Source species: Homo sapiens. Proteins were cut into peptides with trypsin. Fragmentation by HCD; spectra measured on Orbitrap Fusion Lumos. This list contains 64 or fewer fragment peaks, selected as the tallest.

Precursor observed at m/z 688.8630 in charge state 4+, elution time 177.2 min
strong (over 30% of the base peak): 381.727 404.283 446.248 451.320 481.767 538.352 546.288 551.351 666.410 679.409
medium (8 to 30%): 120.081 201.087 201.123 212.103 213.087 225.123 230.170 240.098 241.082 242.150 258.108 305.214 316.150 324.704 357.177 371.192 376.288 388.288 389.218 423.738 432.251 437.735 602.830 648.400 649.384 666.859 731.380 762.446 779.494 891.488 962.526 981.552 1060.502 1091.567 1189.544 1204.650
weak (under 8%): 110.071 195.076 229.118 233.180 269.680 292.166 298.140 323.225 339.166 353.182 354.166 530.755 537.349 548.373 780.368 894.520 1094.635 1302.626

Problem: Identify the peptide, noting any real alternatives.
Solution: [+304.2071]-VFQT[+79.9663]EAELQEVISDLQSK[+304.2071]
Certainty: very high

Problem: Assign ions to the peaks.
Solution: 120.081 (imm F), 201.087 (EA internal), 201.123 (IS internal), 229.118 (EV internal), 240.098 (QE-H2O internal), 242.150 (LQ internal), 258.108 (QE internal), 269.680 (y2(2+)), 298.140 (ISD-H2O internal), 305.214 (intact tag), 316.150 (ISD internal), 324.704 (y3-H2O(2+)), 339.166 (QEV-H2O internal), 353.182 (ELQ-H2O internal), 357.177 (QEV internal), 371.192 (ELQ internal), 376.288 (a1), 404.283 (b1), 451.320 (y1), 538.352 (y2), 551.351 (b2), 648.400 (y3-H2O), 649.384 (y3-NH3), 666.410 (y3), 679.409 (b3), 762.446 (b4-H3PO4), 779.494 (y4), 891.488 (b5-H3PO4), 894.520 (y5), 962.526 (b6-H3PO4), 981.552 (y6), 1060.502 (b6), 1091.567 (b7-H3PO4), 1094.635 (y7), 1189.544 (b7), 1204.650 (b8-H3PO4), 1302.626 (b8)